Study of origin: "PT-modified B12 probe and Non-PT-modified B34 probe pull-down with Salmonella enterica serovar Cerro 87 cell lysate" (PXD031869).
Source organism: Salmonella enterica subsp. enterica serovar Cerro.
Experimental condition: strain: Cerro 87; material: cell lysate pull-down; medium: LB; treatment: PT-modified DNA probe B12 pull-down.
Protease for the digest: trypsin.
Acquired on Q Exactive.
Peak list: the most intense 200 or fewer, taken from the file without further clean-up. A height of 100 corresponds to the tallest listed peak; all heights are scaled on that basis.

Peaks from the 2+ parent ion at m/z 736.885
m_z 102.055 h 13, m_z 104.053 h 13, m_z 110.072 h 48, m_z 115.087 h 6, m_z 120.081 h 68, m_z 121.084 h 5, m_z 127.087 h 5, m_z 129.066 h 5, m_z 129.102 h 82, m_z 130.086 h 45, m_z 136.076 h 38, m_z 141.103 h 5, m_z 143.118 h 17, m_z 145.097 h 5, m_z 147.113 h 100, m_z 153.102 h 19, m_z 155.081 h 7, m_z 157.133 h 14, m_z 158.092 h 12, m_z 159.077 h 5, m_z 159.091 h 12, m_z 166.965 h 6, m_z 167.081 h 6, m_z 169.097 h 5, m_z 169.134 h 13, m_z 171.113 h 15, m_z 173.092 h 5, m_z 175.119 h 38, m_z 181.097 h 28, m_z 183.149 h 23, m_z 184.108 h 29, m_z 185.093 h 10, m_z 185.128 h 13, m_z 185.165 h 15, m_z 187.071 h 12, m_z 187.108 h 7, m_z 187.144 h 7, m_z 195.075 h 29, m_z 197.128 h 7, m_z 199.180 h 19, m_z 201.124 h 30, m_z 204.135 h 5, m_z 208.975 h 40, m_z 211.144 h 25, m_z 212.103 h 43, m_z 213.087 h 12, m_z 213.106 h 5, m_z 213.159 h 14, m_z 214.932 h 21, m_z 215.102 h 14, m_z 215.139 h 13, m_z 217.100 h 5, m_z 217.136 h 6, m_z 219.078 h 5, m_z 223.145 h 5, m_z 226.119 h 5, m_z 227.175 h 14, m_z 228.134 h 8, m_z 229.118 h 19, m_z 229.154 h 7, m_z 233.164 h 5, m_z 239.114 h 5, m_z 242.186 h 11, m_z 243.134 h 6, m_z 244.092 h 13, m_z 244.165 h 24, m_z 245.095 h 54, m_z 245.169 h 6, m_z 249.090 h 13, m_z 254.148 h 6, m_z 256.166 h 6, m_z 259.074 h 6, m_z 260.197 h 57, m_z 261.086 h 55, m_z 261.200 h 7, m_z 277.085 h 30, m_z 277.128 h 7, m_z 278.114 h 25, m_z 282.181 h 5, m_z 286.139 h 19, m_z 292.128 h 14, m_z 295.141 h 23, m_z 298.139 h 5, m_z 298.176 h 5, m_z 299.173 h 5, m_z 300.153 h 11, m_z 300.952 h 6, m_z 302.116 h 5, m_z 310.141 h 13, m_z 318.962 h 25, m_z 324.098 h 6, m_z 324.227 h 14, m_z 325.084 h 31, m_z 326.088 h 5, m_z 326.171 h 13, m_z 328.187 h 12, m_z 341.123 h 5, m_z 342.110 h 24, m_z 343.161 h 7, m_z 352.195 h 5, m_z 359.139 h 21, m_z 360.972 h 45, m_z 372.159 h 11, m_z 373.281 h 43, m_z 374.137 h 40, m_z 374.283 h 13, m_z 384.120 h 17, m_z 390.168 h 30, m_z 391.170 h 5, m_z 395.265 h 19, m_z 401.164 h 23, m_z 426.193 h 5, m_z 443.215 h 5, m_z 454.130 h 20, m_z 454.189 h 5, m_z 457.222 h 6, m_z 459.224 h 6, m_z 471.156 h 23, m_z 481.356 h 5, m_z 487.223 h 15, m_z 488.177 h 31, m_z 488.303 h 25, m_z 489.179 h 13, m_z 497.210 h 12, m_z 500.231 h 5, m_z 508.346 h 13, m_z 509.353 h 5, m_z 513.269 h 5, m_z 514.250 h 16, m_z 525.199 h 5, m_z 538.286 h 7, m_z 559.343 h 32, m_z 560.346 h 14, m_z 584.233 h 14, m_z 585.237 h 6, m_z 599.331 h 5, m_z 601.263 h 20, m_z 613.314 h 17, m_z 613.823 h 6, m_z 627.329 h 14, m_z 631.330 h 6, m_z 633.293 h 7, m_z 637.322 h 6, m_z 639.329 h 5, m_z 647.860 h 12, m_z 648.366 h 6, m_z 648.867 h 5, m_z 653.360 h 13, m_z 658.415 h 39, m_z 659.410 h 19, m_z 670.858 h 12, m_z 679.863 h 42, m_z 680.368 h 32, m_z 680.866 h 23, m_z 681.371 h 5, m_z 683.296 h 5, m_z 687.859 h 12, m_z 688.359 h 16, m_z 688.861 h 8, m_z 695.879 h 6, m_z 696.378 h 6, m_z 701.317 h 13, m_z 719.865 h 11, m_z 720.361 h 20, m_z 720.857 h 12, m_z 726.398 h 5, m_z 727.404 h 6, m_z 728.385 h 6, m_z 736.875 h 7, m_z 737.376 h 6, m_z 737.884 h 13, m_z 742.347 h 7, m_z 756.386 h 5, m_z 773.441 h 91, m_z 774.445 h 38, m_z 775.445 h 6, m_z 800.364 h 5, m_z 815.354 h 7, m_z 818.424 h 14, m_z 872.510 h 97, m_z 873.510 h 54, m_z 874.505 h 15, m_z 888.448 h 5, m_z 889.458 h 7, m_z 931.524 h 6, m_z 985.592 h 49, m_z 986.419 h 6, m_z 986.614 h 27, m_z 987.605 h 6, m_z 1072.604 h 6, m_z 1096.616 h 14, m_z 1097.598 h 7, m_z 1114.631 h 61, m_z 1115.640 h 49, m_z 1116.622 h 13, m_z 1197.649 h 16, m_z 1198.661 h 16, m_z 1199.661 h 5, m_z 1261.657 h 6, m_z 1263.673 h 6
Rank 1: NPM[Oxidation]ELVDVADLLK
Estimated probability: 99%
PTMs: oxidation on M3
Elemental formula: C64H109N15O22S
Share of listed intensity explained: 46%
Bonds covered: 12 of 12
Residues the ladder does not order: none
Fragment annotation: y1 = 147.113; y8 = 872.510; y7 = 773.441; y1-H2O = 129.102; y10 = 1114.631; y2 = 260.197; y8 isotope = 873.510; y10 isotope = 1115.640; y9 = 985.592; y1-NH3 = 130.086; b2 = 212.103; y3 = 373.281; y12++ = 679.863; internal PM[Oxidation]E = 374.137; y6 = 658.415; y7 isotope = 774.445; y12++ isotope = 680.368; y5 = 559.343; b4 = 488.177; internal M[Oxidation]EL = 390.168; a2 = 184.108; b2-NH3 = 195.075; y4 = 488.303; b3-NH3 = 342.110; y12++ 2nd isotope = 680.866; b4-NH3 = 471.156; b3-CH4SO = 295.141; internal DVAD = 401.164; b3 = 359.139; b5 = 601.263; internal DVA = 286.139; internal PM[Oxidation]EL = 487.223; y5 isotope = 560.346; b5-NH3 = 584.233; y10-H2O = 1096.616; b4 isotope = 489.179; Imm-E = 102.055; Imm-M = 104.053; y3 isotope = 374.283; internal PM[Oxidation]ELVD = 701.317; internal LVD = 328.187; y12-H2O++ = 670.858; internal M[Oxidation]EL-H2O = 372.159; internal ADL = 300.153; y2-H2O = 242.186; b7 = 815.354; y10-NH3 = 1097.598; y2 isotope = 261.200; b5-NH3 isotope = 585.237; y11 = 1261.657; y7 2nd isotope = 775.445; y12++ 3rd isotope = 681.371; b3-H2O = 341.123; b2 isotope = 213.106; internal M[Oxidation]EL isotope = 391.170